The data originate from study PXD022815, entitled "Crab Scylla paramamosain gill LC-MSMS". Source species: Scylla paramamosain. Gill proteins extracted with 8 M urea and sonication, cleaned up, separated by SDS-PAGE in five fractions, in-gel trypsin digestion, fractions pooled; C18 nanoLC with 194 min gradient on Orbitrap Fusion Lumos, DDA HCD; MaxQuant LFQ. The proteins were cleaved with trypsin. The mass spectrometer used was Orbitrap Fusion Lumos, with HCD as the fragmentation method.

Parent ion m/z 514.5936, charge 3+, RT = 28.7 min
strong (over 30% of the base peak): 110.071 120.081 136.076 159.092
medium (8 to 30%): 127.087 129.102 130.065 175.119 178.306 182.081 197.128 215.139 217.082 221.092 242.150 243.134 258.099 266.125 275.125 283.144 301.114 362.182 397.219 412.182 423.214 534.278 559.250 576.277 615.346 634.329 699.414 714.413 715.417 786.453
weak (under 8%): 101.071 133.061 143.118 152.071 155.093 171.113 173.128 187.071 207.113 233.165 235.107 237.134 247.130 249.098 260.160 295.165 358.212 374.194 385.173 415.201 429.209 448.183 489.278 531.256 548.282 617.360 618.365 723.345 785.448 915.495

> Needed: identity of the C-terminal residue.
L/I, that is, leucine or isoleucine.

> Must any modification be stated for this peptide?
No, none to report.

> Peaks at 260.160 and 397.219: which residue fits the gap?
The gap amounts to 137.059; the matching residue is histidine (H) at residue mass 137.059.

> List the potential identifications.
KGENFFWVHHQL
Match confidence: 99%
Other possibilities: -

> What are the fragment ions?
mz,ion
120.081,immonium F
159.092,immonium W
110.071,immonium H
243.134,y2-NH3
397.219,y3
412.182,b4-NH3
559.250,b5-NH3
576.277,b5
534.278,y4
242.150,y2-H2O
301.114,internal GEN
423.214,internal WVH
374.194,internal VHH
723.345,b6
429.209,b4
548.282,a5
101.071,immonium Q
260.160,y2
448.183,internal GENF

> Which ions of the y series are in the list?
y2, y3 and y4.

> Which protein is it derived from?
Tyrosinase copper-binding domain-containing protein (O3P69_015327, A0AAW0T520), residues 233 to 244.

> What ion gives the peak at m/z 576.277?
It is b5 at m/z 576.277: the first 5 residues (KGENF), charge 1+.